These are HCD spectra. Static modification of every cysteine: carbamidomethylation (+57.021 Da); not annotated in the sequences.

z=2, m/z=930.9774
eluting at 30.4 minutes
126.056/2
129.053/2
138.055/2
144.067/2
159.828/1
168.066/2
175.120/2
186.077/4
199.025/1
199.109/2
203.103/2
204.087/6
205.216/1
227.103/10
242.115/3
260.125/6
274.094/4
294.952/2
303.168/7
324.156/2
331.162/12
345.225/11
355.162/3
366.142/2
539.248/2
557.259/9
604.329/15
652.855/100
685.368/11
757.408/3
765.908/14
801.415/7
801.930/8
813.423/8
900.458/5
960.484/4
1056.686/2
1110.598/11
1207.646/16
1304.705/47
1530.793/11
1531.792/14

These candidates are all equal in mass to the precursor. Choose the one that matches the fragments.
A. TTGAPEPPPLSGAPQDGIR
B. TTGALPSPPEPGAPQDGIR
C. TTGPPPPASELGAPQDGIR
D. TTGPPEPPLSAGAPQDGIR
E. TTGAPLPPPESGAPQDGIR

TTGAPEPPPLSGAPQDGIR, listed as A. Counting the matched b and y ions gives 17 for A, 10 for B, 7 for C, 7 for D and 11 for E.

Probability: 99%
Annotation:
652.855 → y13^2+
1304.705 → y13
1207.646 → y12
604.329 → y12^2+
1531.792 → y15 isotope
765.908 → y15^2+
331.162 → b4
345.225 → y3
685.368 → y6
1110.598 → y11
1530.793 → y15
227.103 → int. PE
557.259 → b6
813.423 → y8
801.415 → y16^2+
303.168 → a4
260.125 → b3
900.458 → y9
242.115 → b3-H2O
355.162 → int. GAPE
199.109 → int. PE-CO
539.248 → b6-H2O
324.156 → int. PEP
203.103 → b2
175.120 → y1